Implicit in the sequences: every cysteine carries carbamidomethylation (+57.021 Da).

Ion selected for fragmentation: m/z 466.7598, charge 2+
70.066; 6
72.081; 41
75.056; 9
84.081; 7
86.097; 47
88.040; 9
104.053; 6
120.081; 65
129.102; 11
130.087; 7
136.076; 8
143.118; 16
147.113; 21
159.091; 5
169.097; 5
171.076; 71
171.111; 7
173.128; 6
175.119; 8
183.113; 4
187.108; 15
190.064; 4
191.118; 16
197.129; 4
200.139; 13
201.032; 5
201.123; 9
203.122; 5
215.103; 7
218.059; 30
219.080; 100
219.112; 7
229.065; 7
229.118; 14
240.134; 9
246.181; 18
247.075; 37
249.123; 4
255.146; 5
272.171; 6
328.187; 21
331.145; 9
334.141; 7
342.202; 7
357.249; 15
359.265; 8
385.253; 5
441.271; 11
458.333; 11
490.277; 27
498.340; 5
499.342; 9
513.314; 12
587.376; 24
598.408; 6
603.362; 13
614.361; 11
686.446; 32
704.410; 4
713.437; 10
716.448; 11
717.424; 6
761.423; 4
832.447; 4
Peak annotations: {"y1": 147.113, "y2": 246.181, "y3": 359.265, "y4": 458.333, "y5": 587.376, "y6": 686.446, "b2": 247.075, "y1-H2O": 129.102, "y1-NH3": 130.087, "b2-H2O": 229.065, "a1": 88.040, "a2": 219.080, "internal-VEV": 328.187, "internal-EVI": 342.202, "internal-VEVI": 441.271, "imm V": 72.081, "imm K-NH3": 84.081, "imm L/I": 86.097, "imm M": 104.053}
Peptide: DMVEVIVK [secure]
Chemical formula: C41H73N9O13S
Theoretical neutral mass: 931.5049 Da
Precursor mass error: +0.2 ppm
Explained intensity: 45%
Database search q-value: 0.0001
Neutral mass: 931.505 Da
Residues whose order the peaks leave open: D1-M2

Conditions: organism=Psylliodes chrysocephalus. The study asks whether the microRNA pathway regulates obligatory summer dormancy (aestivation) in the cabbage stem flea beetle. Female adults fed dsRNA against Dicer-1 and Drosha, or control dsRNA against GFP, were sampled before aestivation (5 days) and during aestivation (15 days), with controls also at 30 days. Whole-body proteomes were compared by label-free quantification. Sample details: material: whole body, adult females (pool of 4). Digestion: trypsin. The spectra come from Q Exactive, and fragmentation was by HCD.